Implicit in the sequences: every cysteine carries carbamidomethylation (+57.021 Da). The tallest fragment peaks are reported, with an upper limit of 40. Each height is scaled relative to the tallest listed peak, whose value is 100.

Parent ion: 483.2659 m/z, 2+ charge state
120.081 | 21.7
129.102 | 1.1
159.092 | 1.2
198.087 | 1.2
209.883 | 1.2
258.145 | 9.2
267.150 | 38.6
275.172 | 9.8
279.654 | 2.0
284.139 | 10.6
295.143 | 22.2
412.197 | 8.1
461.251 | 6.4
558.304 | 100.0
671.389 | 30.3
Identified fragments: y2 +QK (275.172); y3 +W (461.251); y4 +P (558.304); y4^2 (279.654); y5 +L (671.389); b2 +FF (295.143); y1-H2O (129.102); y2-NH3 (258.145); a2 (267.150); internal PW (284.139); internal PWQ (412.197); F immonium (120.081); W immonium (159.092)
Ranking:
#1 FFLPWQK, confident, 98%
Modified residues: none
Formula: C51H68N10O9
Theoretical neutral mass: 964.5171 Da
Precursor error: +0.2 ppm
Cleavages seen: 4 of 6
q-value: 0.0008
Source protein: Glycerol-3-phosphate dehydrogenase, mitochondrial (GPD2, P43304)
Position in protein: 342-348
Peptide ends: one end was not made by the enzyme

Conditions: Derived from Homo sapiens. Sample details: clinical group: ovarian cancer metastasis; extract: ECM enrichment, urea solubilization, trypsin digest. Proteins were digested with trypsin. Mass spectrometer: Q Exactive.